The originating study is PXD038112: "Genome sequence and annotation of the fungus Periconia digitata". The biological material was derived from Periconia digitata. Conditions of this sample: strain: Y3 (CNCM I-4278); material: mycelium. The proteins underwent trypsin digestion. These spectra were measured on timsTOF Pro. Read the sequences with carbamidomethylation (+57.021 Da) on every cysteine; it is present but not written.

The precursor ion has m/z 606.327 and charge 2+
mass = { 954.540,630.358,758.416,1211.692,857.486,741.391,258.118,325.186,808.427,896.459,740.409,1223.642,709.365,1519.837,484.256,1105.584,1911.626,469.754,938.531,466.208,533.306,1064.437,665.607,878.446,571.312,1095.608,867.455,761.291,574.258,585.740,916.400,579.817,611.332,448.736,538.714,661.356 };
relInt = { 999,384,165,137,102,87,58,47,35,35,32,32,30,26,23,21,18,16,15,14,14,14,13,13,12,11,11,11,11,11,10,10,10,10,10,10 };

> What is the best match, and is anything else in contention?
{"AWPVQPGMVVK": 0.99}

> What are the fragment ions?
- y9, 954.540
- y6, 630.358
- y7, 758.416
- y8, 857.486
- y7-NH3, 741.391
- b2, 258.118
- int. PVQ, 325.186
- int. PGMVV, 484.256
- y5, 533.306

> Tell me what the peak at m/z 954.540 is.
At m/z 954.540: y9, corresponding to the last 9 residues (PVQPGMVVK), charge 1+.

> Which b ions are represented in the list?
b2.

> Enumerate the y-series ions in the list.
y5, y6, y7, y8 and y9.